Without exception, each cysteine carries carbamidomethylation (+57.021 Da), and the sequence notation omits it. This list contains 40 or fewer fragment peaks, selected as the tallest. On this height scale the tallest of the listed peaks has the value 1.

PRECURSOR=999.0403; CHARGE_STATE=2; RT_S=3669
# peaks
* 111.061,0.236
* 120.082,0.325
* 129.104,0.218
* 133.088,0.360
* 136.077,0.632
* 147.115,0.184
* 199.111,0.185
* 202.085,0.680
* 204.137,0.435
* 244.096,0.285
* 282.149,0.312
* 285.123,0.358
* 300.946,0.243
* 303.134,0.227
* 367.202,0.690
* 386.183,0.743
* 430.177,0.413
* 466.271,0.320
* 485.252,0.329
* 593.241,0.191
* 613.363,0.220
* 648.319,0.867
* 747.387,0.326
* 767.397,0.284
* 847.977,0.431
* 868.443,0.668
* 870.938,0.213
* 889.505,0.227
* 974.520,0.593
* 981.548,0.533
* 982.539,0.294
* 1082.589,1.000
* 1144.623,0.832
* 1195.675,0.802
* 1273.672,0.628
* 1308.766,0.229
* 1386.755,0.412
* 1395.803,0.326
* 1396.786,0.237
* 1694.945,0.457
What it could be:
* NSTPTTSLLTITSN[Deamidated]VVYGK (confidence 95%)
PTMs: deamidation on N14
Explained intensity: 52%
Bonds covered: 13 of 18
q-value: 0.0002
Measured neutral mass: 1996.066 Da
Labelled peaks: {"y10": 1082.59, "y11": 1195.68, "y3": 367.20, "b2": 202.09, "y8": 868.44, "imm. Y": 136.08, "y9": 981.55, "y16": 1694.95, "y2": 204.14, "y16++": 847.98, "b3-H2O": 285.12, "y13": 1395.80, "y4": 466.27, "y7": 767.40, "y12": 1308.77, "b3": 303.13, "internal PTTSLL": 613.36, "y1-H2O": 129.10, "internal TP": 199.11, "y1": 147.12}

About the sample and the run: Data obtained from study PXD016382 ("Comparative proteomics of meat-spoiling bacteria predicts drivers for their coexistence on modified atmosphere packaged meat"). Sample details: material: bacterial cells; medium: meat simulation medium; time: exponential growth phase. The proteins underwent trypsin digestion. Precursors were fragmented using HCD; instrument: Q Exactive HF-X.